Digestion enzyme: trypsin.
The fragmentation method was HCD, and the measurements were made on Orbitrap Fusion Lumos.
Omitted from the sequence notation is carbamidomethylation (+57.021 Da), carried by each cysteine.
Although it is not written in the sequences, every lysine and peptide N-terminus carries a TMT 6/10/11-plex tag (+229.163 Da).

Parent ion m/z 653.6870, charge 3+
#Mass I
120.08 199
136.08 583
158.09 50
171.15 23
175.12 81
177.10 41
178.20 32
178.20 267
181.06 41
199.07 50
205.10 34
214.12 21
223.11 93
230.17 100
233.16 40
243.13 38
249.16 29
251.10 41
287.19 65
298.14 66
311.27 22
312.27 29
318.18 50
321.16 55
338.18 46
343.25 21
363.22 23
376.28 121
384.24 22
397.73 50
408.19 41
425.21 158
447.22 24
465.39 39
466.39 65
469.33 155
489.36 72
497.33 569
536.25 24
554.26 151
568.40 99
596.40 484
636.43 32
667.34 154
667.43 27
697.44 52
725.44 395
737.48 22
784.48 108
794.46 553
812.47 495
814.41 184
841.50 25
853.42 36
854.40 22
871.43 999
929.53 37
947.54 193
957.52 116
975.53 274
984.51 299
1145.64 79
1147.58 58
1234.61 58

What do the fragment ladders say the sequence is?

The precursor m/z of 653.6870 at charge 3+ translates to a neutral mass of 1958.039 Da.

y series, read from the C-terminus, starting from water plus a proton (19.018):
y1 175.12: +156.10 = R
y2 338.18: +163.06 = Y
y3 425.21: +87.03 = S
y4 554.26: +129.05 = E
y5 667.34: +113.08 = L/I
y6 814.41: +147.07 = F
y7 871.43: +57.02 = G
y8 984.51: +113.08 = L/I
y9 1147.58: +163.07 = Y
y10 1234.61: +87.03 = S
MH+ - last y ion: 724.44 = an unassigned stretch

In the b series, reading runs from the N-terminus and begins at a proton (1.007):
b1 287.19: +286.18 = G with the terminal +229.16
b2 384.24: +97.05 = P
b3 497.33: +113.09 = L/I
b4 596.40: +99.07 = V
b5 725.44: +129.04 = E
b6 812.47: +87.03 = S
b7 975.53: +163.06 = Y
b9 1145.64: +170.11 = a gap, perhaps A + V, or G + L/I

The spectrum matches GPIVESYIGFIESYR, whose calculated mass is 1958.035 Da. The ladders do not distinguish L from I.

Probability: 99%
Peak identities: 175.12 y1 +R, 338.18 y2 +Y, 425.21 y3 +S, 554.26 y4 +E, 667.34 y5 +I, 814.41 y6 +F, 871.43 y7 +G, 984.51 y8 +I, 1147.58 y9 +Y, 1234.61 y10 +S, 287.19 b1 +G, 384.24 b2 +P, 497.33 b3 +I, 596.40 b4 +V, 725.44 b5 +E, 812.47 b6 +S, 975.53 b7 +Y, 1145.64 b9 +IG, 158.09 y1-NH3, 321.16 y2-NH3, 408.19 y3-NH3, 536.25 y4-H2O, 853.42 y7-H2O, 854.40 y7-NH3, 794.46 b6-H2O, 957.52 b7-H2O, 469.33 a3, 568.40 a4, 697.44 a5, 784.48 a6, 947.54 a7, 177.10 int GF-CO, 205.10 int GF, 223.11 int SY-CO, 243.13 int IE, 251.10 int SY, 318.18 int IGF, 447.22 int GFIE, 120.08 Imm-F, 136.08 Imm-Y, 230.17 intact tag